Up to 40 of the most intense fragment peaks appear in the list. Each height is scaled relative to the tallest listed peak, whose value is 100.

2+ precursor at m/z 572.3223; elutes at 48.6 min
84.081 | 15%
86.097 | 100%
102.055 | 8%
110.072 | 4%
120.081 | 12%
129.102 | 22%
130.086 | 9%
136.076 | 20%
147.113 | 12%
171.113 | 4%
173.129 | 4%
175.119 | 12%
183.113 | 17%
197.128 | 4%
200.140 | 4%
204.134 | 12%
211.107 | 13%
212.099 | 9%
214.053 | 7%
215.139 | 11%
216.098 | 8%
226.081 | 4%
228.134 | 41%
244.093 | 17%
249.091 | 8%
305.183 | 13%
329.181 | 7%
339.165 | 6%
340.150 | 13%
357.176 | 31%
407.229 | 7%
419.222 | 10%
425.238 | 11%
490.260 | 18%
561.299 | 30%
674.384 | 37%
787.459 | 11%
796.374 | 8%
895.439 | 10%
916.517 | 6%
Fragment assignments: y(1) 147.113, y(2) 204.134, y(3) 305.183, y(4) 419.222, y(5) 490.260, y(6) 561.299, y(7) 674.384, y(8) 787.459, y(9) 916.517, b(2) 228.134, b(3) 357.176, y(1)-H2O 129.102, y(1)-NH3 130.086, b(2)-NH3 211.107, b(3)-H2O 339.165, b(3)-NH3 340.150, a(2) 200.140, a(3) 329.181, NT internal 216.098, NE-H2O internal 226.081, NE internal 244.093, imm(K-NH3) 84.081, imm(L/I) 86.097, imm(E) 102.055
Plausible peptides:
#1 LNEILAANTGK 0.99
Calculated monoisotopic mass: 1142.6295 Da | Precursor error: +0.4 ppm | Cleavages seen: 9 of 10

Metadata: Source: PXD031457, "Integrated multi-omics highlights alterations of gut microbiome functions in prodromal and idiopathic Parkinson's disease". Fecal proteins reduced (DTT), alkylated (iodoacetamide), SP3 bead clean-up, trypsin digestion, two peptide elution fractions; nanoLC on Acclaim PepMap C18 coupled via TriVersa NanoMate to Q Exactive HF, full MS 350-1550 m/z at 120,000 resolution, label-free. The sample: organism: human gut metagenome; material: feces. Cleavage enzyme: trypsin. The peptides were measured on Q Exactive HF.